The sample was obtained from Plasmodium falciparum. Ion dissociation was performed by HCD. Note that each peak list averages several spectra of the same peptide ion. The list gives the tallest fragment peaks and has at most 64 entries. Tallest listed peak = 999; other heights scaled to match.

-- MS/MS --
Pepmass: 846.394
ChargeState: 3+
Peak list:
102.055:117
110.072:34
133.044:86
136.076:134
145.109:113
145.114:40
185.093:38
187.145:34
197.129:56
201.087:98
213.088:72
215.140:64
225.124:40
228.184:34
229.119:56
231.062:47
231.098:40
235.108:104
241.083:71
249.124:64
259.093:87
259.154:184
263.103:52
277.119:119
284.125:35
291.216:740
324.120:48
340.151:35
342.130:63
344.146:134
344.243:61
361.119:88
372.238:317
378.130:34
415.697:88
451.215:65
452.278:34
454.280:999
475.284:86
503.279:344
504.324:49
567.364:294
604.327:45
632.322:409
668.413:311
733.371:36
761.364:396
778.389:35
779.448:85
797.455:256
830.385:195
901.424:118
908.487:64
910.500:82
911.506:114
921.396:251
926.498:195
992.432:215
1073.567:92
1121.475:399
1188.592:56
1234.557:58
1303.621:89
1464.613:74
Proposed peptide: (+144.10)-NIMEEC(+57.02)AELDDFEETLYK(+144.10) (99%)
Modified residues: an iTRAQ 4-plex tag on the N-terminus, carbamidomethylation on C6 and an iTRAQ 4-plex tag on K18 | Calculated mass: 2536.1593 Da | Intensity explained: 87% | Bonds covered: 17 of 17
Fragment matches:
  291.22 y1
  454.28 y2
  567.36 y3
  668.41 y4
  797.46 y5
  926.50 y6
  1073.57 y7
  1188.59 y8
  1303.62 y9
  259.15 b1
  372.24 b2
  503.28 b3
  632.32 b4
  761.36 b5
  921.40 b6
  992.43 b7
  1121.48 b8
  1234.56 b9
  1464.61 b11
  779.45 y5-18
  908.49 y6-18
  344.24 a2
  475.28 a3
  604.33 a4
  733.37 a5
  187.15 internal TL-28
  197.13 internal TL-18
  201.09 internal AE
  213.09 internal ET-18
  215.14 internal TL
  229.12 internal LD
  231.06 internal DD
  231.10 internal ET
  235.11 internal DF-28
  241.08 internal EE-18
  249.12 internal FE-28
  259.09 internal EE
  263.10 internal DF
  277.12 internal FE
  344.15 internal LDD
  361.12 internal EC(+57.02)A
  378.13 internal DDF
  102.06 immonium E
  133.04 immonium C(cam)
  136.08 immonium Y
  145.11 tag ion